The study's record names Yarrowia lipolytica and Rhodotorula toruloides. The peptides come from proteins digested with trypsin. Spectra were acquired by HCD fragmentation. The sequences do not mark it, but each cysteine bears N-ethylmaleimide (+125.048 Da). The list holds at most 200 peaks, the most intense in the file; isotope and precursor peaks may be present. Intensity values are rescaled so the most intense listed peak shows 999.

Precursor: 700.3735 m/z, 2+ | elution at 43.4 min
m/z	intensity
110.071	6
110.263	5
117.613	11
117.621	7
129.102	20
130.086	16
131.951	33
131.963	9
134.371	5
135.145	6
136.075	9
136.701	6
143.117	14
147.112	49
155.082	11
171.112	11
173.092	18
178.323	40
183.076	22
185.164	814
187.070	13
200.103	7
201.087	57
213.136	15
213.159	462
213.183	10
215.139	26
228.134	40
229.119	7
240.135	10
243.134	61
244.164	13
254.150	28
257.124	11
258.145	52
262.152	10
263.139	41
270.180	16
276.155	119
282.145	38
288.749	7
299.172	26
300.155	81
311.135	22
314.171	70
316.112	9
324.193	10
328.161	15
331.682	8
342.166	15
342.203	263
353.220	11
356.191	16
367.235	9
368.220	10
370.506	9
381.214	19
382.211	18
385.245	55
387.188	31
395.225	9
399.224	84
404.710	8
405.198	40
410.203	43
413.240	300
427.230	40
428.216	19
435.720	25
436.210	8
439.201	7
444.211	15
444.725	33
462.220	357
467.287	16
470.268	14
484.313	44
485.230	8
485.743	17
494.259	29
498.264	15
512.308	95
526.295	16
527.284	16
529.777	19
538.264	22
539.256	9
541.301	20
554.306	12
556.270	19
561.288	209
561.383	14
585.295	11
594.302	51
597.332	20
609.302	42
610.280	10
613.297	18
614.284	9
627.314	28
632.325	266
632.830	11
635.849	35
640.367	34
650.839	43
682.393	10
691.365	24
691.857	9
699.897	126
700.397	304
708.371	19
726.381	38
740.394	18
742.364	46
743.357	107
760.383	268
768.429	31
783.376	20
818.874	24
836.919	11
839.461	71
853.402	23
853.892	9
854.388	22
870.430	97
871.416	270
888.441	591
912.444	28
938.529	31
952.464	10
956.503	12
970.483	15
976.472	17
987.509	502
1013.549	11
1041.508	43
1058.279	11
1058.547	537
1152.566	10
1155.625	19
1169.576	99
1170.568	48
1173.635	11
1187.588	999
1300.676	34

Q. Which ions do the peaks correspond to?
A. 147.112 y1 +K, 276.155 y2 +E, 405.198 y3 +E, 462.220 y4 +G, 561.288 y5 +V, 632.325 y6 +A, 760.383 y7 +Q, 888.441 y8 +Q, 444.725 y8 2+, 987.509 y9 +V, 494.259 y9 2+, 1058.547 y10 +A, 529.777 y10 2+, 1187.588 y11 +E, 594.302 y11 2+, 1300.676 y12 +I, 650.839 y12 2+, 213.159 b2 +VI, 342.203 b3 +E, 413.240 b4 +A, 512.308 b5 +V, 640.367 b6 +Q, 768.429 b7 +Q, 839.461 b8 +A, 938.529 b9 +V, 129.102 y1-H2O, 130.086 y1-NH3, 258.145 y2-H2O, 387.188 y3-H2O, 444.211 y4-H2O, 743.357 y7-NH3, 870.430 y8-H2O, 871.416 y8-NH3, 435.720 y8-H2O 2+, 436.210 y8-NH3 2+, 970.483 y9-NH3, 485.743 y9-NH3 2+, 1169.576 y11-H2O, 585.295 y11-H2O 2+, 324.193 b3-H2O, 395.225 b4-H2O, 185.164 a2, 385.245 a4, 484.313 a5, 691.365 precursor-H2O 2+, 691.857 precursor-NH3 2+, 143.117 int AV-CO, 171.112 int AV, 173.092 int EA-CO, 183.076 int EA-H2O, 187.070 int GE, 200.103 int QA, 201.087 int EA, 215.139 int IE-CO, 228.134 int VQ, 243.134 int IE, 257.124 int QQ, 282.145 int EAV-H2O, 299.172 int AVQ, 300.155 int EAV, 314.171 int IEA, 316.112 int GEE, 328.161 int QQA, 356.191 int VQQ, 427.230 int AVQQ, 428.216 int EAVQ

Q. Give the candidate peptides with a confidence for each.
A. VIEAVQQAVGEEK
Confidence: 0.99